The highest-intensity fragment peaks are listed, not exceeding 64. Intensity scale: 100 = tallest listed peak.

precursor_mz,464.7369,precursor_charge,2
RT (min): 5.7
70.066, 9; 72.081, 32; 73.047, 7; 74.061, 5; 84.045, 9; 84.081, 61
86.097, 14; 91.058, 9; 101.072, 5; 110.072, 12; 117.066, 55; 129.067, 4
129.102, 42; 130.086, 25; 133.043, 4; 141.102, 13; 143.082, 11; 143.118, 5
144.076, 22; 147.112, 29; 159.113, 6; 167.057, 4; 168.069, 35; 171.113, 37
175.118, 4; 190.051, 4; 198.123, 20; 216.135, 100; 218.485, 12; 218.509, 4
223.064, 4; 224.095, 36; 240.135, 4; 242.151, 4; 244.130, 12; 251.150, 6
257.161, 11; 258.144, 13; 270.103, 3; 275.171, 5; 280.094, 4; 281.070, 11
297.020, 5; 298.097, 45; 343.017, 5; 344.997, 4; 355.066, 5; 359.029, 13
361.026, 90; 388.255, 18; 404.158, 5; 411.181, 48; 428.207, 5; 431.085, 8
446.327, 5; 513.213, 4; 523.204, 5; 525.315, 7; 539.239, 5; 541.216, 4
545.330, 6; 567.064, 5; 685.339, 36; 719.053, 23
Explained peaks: 147.112 [y1], 275.171 [y2], 388.255 [y3], 525.315 [y4], 685.339 [y5], 244.130 [b2], 404.158 [b3], 541.216 [b4], 129.102 [y1-H2O], 130.086 [y1-NH3], 257.161 [y2-H2O], 258.144 [y2-NH3], 523.204 [b4-H2O], 117.066 [a1], 216.135 [a2], 411.181 [C[Carbamidomethyl]HL internal], 539.239 [C[Carbamidomethyl]HLQ internal], 72.081 [imm V], 84.045 [imm Q-NH3], 84.081 [imm K-NH3], 86.097 [imm L/I], 101.072 [imm Q], 110.072 [imm H], 133.043 [imm C(cam)]
Shortlist: {"[Carbamidomethyl]-SVC[Carbamidomethyl]HLQK": "65%", "something unlisted": "35%"}

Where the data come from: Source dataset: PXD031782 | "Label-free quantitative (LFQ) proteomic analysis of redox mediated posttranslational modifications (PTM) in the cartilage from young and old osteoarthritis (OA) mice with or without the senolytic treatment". The sample was obtained from Mus musculus. The study asks whether intra-articular senolytic treatment (UBX0101, a p53/MDM2 interaction inhibitor) changes oxidative post-translational modifications (advanced glycation and lipoxidation end products) and protein abundance in knee joint cartilage of young and aged mice with surgically induced osteoarthritis. Young (10 week) and aged (19 month) male mice received anterior cruciate ligament transection and then vehicle or UBX0101 injections, and cartilage proteins were analysed by label-free proteomics. Proteins were digested with trypsin. Data were collected on Q Exactive HF.